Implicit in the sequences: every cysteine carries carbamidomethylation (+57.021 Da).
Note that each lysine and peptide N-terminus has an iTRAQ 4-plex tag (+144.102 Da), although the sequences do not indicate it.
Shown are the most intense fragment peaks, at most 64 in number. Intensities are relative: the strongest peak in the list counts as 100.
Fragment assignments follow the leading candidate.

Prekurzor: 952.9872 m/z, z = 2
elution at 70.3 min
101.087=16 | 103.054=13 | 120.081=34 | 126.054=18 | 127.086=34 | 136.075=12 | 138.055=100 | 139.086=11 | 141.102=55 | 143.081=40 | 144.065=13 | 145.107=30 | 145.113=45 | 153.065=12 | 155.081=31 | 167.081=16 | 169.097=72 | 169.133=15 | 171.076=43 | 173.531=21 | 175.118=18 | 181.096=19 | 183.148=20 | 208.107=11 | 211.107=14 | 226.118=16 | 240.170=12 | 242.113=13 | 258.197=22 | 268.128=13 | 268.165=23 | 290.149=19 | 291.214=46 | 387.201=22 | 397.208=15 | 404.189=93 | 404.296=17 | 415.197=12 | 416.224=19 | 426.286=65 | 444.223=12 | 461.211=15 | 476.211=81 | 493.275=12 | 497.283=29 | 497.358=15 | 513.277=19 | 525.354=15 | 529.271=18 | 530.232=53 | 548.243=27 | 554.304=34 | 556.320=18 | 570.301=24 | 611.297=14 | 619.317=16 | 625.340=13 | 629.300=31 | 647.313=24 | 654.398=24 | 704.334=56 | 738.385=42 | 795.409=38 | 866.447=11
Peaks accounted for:
175.12  y1
611.30  y4
258.20  b1
426.29  b3
525.35  b4
654.40  b5
461.21  y7-NH3²⁺
497.36  a4
136.08  immonium Y
Interpretation: LPAVEPTDQAQYLCR
Reliability: 90%
PTMs: only the fixed ones
Monoisotopic mass: 1903.9584 Da
Mass error: +0.8 ppm
Share of listed intensity explained: 11%
Backbone bonds with an ion: 6 of 14
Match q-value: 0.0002
From protein: Basement membrane-specific heparan sulfate proteoglycan core protein (HSPG2, P98160)
Protein positions: 1920-1934
Measured neutral mass: 1903.960 Da
Residues whose order the peaks leave open: P2-A3, P6-Q11, Y12-C14

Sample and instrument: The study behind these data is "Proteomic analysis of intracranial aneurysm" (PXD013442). Organism of origin: Homo sapiens. Experimental condition: material: brain vessel tissue; groups in itraq mix: control and three intracranial aneurysm subgroups (pooled). The enzyme used for digestion was trypsin. The instrument was LTQ Orbitrap, and the fragmentation method was HCD.